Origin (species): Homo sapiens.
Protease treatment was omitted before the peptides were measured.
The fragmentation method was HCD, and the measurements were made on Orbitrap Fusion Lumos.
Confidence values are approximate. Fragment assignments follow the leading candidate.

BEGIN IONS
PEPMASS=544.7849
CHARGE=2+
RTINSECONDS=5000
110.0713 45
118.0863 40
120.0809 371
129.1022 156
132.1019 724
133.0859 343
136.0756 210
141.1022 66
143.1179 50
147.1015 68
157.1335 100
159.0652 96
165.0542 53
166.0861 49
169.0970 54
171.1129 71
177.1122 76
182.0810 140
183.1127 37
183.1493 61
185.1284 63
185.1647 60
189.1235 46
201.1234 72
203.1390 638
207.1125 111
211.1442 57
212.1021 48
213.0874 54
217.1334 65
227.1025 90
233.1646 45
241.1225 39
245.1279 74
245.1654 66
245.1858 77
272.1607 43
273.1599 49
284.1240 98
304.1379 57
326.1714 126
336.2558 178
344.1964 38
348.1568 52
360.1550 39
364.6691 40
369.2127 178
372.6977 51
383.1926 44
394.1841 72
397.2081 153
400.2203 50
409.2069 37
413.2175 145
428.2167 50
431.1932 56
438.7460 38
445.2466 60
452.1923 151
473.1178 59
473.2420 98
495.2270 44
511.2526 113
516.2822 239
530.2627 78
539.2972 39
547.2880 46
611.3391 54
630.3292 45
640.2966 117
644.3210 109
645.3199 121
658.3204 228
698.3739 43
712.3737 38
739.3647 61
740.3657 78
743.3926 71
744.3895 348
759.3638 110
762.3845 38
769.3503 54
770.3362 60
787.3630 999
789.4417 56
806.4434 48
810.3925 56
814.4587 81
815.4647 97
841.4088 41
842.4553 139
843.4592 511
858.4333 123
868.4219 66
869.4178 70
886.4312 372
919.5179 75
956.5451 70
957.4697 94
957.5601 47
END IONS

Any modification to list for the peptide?
No, nothing to report.

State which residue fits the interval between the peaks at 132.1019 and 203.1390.
Between the peaks lies a gap of 71.0371, matching alanine (A), for which the residue mass is 71.0371.

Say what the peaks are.
y(1) +L at 132.1019; y(2) +A at 203.1390; b(2) +FP at 245.1279; b(3) +D at 360.1550; b(4) +L at 473.2420; b(5) +G at 530.2627; b(6) +Q at 658.3204; b(7) +E at 787.3630; b(8) +V at 886.4312; b(9) +A at 957.4697; y(2)-H2O at 185.1284; b(7)-H2O at 769.3503; b(7)-NH3 at 770.3362; b(8)-H2O at 868.4219; a(2) at 217.1334; a(4) at 445.2466; a(6) at 630.3292; a(7) at 759.3638; a(8) at 858.4333; int. PDL at 326.1714; int. PDLG at 383.1926; int. LGQE at 428.2167; int. PDLGQ at 511.2526; int. PDLGQE at 640.2966; imm(F) at 120.0809; b(8)-H2O iso1 at 869.4178

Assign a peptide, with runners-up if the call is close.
{"FPDLGQEVAL": "99%"}

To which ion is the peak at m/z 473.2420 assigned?
Assignment for m/z 473.2420: b(4), i.e. the first 4 residues (FPDL), charge 1+.

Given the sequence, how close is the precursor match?
Computed m/z 544.7848, giving +0.2 ppm error.